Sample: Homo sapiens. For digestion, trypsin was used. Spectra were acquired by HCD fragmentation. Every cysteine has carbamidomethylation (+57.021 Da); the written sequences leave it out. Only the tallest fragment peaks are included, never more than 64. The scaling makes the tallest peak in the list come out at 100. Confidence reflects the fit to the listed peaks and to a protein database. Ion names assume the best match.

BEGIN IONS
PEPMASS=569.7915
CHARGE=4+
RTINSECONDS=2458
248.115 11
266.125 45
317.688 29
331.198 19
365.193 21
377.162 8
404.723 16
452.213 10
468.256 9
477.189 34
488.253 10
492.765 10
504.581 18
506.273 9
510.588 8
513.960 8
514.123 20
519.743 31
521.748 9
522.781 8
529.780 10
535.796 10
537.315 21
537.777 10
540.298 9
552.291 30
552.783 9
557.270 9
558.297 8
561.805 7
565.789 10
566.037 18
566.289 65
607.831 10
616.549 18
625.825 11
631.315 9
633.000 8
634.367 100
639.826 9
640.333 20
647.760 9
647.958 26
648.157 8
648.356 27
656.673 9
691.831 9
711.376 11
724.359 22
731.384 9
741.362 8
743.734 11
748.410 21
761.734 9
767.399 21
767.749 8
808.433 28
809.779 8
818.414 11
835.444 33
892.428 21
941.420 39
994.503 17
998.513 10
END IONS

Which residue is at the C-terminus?
Lysine (K)

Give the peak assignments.
537.315	y4
634.367	y5
317.688	y5++
748.410	y6
835.444	y7
998.513	y8
892.428	y15++
537.777	y18++++
266.125	b3
365.193	b4
994.503	b10
566.289	b11++
639.826	b12++
731.384	y6-NH3
818.414	y7-NH3
248.115	b3-H2O
631.315	b12-NH3++

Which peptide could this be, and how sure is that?
#1 GAHVKPGFAEHFYSNPARYK (prob. 99%)